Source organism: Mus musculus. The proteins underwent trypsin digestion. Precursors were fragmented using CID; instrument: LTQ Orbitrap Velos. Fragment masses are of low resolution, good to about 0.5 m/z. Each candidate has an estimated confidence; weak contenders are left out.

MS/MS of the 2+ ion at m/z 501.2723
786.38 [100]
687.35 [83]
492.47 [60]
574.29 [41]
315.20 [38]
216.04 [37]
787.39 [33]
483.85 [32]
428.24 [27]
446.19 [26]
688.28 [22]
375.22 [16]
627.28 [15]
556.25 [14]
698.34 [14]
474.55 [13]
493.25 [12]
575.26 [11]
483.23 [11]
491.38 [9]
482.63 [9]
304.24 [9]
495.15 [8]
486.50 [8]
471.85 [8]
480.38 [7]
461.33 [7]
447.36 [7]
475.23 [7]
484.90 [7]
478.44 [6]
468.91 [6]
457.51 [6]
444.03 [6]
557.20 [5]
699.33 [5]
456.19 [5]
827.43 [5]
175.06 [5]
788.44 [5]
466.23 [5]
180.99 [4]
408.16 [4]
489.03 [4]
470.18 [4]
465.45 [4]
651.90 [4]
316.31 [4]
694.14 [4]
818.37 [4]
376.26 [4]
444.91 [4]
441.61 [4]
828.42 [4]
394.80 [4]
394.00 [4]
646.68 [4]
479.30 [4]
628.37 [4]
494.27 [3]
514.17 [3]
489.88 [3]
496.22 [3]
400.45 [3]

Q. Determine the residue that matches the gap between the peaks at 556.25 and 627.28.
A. The gap equals 71.03 and corresponds to alanine (A), which has a residue mass of 71.04.

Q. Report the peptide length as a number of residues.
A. 11 residues in total.

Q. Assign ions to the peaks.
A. 175.06 -> y(1), 315.20 -> b(4), 375.22 -> y(3), 376.26 -> y(3) iso1, 428.24 -> b(5), 446.19 -> y(4), 447.36 -> y(4) iso1, 492.47 -> prec-H2O 2+, 556.25 -> b(7), 574.29 -> y(6), 575.26 -> y(6) iso1, 627.28 -> b(8), 628.37 -> b(8) iso1, 687.35 -> y(7), 688.28 -> y(7) iso1, 827.43 -> b(10)

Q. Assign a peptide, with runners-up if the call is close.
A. GAGELGAALSR
Probability: 98%

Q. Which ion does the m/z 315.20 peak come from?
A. The peak at m/z 315.20 belongs to b(4), i.e. the first 4 residues (GAGE), charge 1+.

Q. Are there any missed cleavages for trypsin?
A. None were missed.